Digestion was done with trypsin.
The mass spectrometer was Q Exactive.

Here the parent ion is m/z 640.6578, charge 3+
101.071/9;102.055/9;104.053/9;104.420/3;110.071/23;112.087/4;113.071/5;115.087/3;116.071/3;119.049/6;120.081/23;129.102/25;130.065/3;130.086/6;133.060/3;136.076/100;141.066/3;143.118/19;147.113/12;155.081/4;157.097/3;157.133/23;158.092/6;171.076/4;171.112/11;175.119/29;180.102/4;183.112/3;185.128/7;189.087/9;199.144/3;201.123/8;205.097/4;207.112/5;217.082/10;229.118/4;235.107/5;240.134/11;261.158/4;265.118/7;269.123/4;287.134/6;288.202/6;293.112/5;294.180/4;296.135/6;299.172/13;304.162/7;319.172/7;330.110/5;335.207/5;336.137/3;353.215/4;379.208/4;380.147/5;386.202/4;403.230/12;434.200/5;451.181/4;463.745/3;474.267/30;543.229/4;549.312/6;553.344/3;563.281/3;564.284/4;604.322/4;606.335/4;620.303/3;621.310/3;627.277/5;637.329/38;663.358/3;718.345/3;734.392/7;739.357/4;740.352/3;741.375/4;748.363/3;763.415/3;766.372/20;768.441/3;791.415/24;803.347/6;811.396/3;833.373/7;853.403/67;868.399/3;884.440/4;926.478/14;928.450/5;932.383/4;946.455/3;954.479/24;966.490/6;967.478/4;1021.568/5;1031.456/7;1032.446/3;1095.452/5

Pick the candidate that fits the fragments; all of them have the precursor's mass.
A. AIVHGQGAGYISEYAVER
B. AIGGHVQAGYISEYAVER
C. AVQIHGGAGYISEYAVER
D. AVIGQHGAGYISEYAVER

C. b and y ions that find a matching peak: 15 for A, 16 for B, 18 for C and 15 for D.

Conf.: 99%
Peak annotations: 136.076 Y immonium, 853.403 y(7), 637.329 y(5), 474.267 y(4), 175.119 y(1), 954.479 b(10), 791.415 b(9), 110.071 H immonium, 766.372 y(6), 143.118 a(2), 926.478 a(10), 299.172 b(3), 403.230 y(3), 171.112 b(2), 217.082 internal SE, 102.055 E immonium, 189.087 internal SE-28, 101.071 Q immonium, 201.123 internal IS, 304.162 y(2), 734.392 b(8), 265.118 internal EY-28, 319.172 y(5)(2+), 966.490 y(8), 158.092 y(1)-17, 549.312 b(5), 287.134 y(2)-17, 293.112 internal EY, 380.147 internal SEY, 235.107 internal YA, 207.112 internal YA-28, 451.181 internal SEYA, 229.118 internal VE, 379.208 internal QIH, 386.202 y(3)-17, 112.087 R-17 immonium, 606.335 b(6), 748.363 y(6)-18, 183.112 internal IS-18, 663.358 b(7), 620.303 y(5)-17, 763.415 a(9), 811.396 y(15)(2+)